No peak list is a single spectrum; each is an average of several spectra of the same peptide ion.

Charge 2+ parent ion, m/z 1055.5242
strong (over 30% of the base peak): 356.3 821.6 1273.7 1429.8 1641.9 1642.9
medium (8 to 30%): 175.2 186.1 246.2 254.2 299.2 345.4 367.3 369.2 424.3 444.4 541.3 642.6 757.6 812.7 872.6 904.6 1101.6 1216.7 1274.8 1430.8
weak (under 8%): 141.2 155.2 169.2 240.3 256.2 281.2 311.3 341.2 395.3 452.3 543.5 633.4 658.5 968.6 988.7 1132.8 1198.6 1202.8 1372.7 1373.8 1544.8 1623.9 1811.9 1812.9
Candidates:
#1 NAIGIPDGVGDNDDDVVVVAR (prob. 0.99)
PTMs: none; Theoretical neutral mass: 2109.0338 Da; Cleavages seen: 18 of 20
Marked peaks: b2-17 169.2; y1 175.2; b2 186.1; y2 246.2; b3-18 281.2; b3 299.2; y3 345.4; b4 356.3; y4 444.4; b5-17 452.3; y5 543.5; y6 642.6; y7 757.6; y16-18^2 812.7; y16^2 821.6; y8 872.6; y10 1101.6; y11-18 1198.6; y11 1216.7; y12 1273.7; y12+i 1274.8; y13 1372.7; y13+i 1373.8; y14 1429.8; y14+i 1430.8; y15 1544.8; y16-18 1623.9; y16 1641.9; y16+i 1642.9; y18 1811.9; y18+i 1812.9

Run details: Derived from Zea mays. The data were collected using HCD fragmentation. Fragment m/z values are accurate only to about 0.5.